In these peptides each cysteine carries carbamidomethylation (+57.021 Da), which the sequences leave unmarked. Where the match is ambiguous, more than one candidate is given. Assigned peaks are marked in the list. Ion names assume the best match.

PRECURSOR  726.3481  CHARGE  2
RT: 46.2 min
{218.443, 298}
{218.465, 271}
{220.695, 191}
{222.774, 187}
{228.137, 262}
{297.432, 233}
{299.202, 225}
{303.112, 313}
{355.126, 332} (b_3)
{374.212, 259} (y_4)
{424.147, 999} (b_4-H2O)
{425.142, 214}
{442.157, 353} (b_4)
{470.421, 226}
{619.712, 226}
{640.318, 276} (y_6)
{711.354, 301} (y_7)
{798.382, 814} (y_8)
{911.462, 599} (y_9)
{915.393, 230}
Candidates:
#1 [Gln->pyro-Glu]-QENSVISAHEAAGR 99%
Formula: C59H94N20O23
Precursor error: +1.1 ppm
Share of listed intensity explained: 58%
Backbone bonds with an ion: 7 of 13
Taxon: Aspergillus fumigatus

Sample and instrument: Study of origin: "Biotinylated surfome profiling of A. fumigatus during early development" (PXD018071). Species: Aspergillus fumigatus CEA10. The sample: strain: CEA10; extract: SDS buffer extract. The peptides come from proteins digested with trypsin. Data acquired on Q Exactive HF.